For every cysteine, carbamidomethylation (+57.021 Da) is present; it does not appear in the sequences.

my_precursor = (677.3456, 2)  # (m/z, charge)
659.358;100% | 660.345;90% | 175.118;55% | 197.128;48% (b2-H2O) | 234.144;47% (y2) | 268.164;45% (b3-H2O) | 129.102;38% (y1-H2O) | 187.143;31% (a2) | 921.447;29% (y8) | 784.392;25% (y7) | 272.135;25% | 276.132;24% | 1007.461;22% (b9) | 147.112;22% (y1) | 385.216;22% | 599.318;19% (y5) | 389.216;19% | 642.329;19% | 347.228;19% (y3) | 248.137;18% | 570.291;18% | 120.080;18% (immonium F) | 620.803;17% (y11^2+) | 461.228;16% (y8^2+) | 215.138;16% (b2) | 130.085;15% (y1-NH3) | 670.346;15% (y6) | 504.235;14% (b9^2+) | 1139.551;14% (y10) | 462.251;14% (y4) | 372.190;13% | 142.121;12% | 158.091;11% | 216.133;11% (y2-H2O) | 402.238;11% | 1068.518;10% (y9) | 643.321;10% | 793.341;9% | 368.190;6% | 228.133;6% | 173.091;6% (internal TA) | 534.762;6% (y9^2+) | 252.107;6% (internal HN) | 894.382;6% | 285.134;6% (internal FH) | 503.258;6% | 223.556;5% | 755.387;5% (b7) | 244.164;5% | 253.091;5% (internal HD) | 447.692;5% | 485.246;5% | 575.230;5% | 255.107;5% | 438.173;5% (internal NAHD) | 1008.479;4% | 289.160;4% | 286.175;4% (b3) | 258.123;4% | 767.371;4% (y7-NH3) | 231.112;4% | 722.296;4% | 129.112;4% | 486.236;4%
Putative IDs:
  ITAFHNAHDLSK (near certain)
Chemical formula: C60H92N18O18
Theoretical neutral mass: 1352.6837 Da
Backbone bonds with an ion: 11 of 11
From protein: Cohesin subunit SA-2 (Stag2, O35638)
Stretches of unproven order: none

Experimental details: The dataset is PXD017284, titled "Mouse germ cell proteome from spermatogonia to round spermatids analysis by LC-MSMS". The sample originates from Mus musculus. The peptides come from proteins digested with trypsin. Data were collected with HCD fragmentation on Q Exactive HF.